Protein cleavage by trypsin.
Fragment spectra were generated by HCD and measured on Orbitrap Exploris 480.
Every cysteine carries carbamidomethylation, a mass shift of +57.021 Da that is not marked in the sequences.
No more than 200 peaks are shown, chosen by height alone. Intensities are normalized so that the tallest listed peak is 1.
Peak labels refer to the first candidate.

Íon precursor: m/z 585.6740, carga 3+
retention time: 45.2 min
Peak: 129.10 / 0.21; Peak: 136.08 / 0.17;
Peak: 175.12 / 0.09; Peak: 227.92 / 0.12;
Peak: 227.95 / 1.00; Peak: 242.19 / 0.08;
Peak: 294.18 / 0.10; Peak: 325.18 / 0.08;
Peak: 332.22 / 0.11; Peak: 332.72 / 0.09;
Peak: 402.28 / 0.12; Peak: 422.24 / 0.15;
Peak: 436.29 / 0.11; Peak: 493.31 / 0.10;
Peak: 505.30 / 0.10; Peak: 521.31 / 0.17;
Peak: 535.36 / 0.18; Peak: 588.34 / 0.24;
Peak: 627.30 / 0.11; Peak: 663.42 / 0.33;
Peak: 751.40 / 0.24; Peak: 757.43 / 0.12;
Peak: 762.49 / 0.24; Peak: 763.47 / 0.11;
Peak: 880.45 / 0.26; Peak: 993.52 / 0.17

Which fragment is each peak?
y1-H2O (129.10); imm(Y) (136.08); b2 (242.19); int(PPV) (294.18); b6++ (332.22); b6++ M+1 (332.72); y4 (402.28); b4 (436.29); int(PPVQV) (521.31); b5 (535.36); y6 (588.34); b6 (663.42); y7 (751.40); y14++ (757.43); b7 (762.49); y8 (880.45); y9 (993.52)

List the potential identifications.
1) KLPPVQVLEYGEAIAK | 99%

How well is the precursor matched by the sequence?
Referenced to the computed m/z of 585.6732, the error is +1.3 ppm.